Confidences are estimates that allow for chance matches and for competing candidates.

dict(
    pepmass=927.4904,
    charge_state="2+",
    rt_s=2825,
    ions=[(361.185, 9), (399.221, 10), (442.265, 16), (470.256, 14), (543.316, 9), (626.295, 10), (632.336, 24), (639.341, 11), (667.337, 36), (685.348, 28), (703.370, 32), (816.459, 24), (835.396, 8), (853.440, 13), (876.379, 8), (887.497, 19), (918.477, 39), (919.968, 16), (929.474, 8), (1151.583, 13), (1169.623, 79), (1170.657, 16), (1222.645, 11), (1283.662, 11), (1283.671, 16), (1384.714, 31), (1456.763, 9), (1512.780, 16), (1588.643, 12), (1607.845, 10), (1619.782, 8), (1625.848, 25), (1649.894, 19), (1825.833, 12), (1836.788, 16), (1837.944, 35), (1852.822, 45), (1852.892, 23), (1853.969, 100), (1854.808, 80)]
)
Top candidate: DLLGATNPANALAGTLRAD [0.99]
Monoisotopic mass: 1852.9643 Da
Mass error: +1.1 ppm
Intensity explained: 63%
Bond coverage: 13 of 18
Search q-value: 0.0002
Protein: Nucleoside diphosphate kinase (ndk, P0A764)
Protein positions: 88-106
Protein's organism: Escherichia coli
Neutral mass: 1852.966 Da
Order taken from the database: D1-L2, P8-A9, G14-L16, A18-D19
Fragment assignments:
361.185	y3
399.221	b4
442.265	a5
470.256	b5
632.336	y6
667.337	b7-H2O
685.348	b7
703.370	y7
816.459	y8
853.440	b9
887.497	y9
918.477	prec-H2O²⁺
1151.583	b12
1169.623	y12
1222.645	b13
1283.671	y13
1384.714	y14
1512.780	y16
1607.845	y17-H2O
1625.848	y17
1649.894	b17
1853.969	prec

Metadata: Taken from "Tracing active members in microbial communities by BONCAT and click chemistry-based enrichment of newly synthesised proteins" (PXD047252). The study's record names Saccharomyces cerevisiae and Escherichia coli str. K-12 substr. W3110. Conditions of this sample: extract: newly synthesised protein eluate (amino acid-blocked streptavidin beads). Digestion: trypsin. The spectra were recorded on Bruker Daltonics timsTOF series.